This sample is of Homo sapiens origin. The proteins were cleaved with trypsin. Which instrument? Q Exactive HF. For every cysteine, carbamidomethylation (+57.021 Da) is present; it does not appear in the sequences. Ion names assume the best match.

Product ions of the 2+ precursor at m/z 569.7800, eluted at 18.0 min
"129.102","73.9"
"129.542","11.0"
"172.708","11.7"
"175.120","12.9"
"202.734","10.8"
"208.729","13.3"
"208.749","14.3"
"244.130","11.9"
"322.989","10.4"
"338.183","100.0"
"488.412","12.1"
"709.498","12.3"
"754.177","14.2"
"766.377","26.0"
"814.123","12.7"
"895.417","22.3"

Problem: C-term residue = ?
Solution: Arginine (R).

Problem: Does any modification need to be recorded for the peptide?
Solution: No reportable modification.

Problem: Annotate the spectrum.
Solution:
175.12 y(1)
338.18 y(2)
766.38 y(6)
895.42 y(7)
244.13 b(2)

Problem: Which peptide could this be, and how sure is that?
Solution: DKEGKQDYR
Match probability: 0.99